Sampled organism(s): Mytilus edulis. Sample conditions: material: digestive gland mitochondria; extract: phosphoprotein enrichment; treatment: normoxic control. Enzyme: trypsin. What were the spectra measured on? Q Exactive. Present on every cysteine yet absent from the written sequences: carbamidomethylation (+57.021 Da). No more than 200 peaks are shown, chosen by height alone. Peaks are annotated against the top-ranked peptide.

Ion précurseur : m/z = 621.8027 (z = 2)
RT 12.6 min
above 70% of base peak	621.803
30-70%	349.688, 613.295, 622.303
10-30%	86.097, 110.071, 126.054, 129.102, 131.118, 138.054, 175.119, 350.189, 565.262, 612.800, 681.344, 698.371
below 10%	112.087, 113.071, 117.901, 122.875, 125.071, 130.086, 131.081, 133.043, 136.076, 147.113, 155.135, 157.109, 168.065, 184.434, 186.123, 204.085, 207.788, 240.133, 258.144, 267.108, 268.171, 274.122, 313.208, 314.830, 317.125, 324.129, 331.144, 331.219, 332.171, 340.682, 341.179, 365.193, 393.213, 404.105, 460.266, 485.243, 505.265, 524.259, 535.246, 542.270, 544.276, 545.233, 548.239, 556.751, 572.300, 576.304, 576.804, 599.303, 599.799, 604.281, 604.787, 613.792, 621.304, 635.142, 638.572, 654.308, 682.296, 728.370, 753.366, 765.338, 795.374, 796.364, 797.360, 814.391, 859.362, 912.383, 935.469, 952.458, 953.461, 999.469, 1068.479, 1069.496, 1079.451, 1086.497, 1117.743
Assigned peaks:
86.097: L/I immonium
110.071: H immonium
112.087: R-17 immonium
133.043: C(cam) immonium
157.109: y1-18
175.119: y1
274.122: b2
313.208: y2-18
317.125: internal CGV
331.144: b3
331.219: y2
340.682: y5-18^2+
341.179: y5-17^2+
349.688: y5^2+
350.189: y5^2+ isotope
460.266: y3
485.243: y8^2+
524.259: internal HTER
544.276: y4-17
545.233: b5
556.751: y9-17^2+
565.262: y9^2+
612.800: p-18^2+
613.295: p-17^2+
613.792: p-17^2+ isotope
621.803: p^2+
622.303: p^2+ isotope
681.344: y5-17
682.296: b6
698.371: y5
765.338: b7-18
795.374: y6-18
796.364: y6-17
797.360: y6-17 isotope
912.383: b8
952.458: y8-17
953.461: y8-17 isotope
1068.479: b9
Top candidate: LCGVDHTERR, 99%
Modified residues: only the fixed ones
Calculated mass: 1241.5935 Da
Precursor error: -2.1 ppm
Explained intensity: 71%
Cleavages seen: 8 of 9
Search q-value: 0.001
Precursor neutral mass: 1241.591 Da
Stretches of unproven order: V4-D5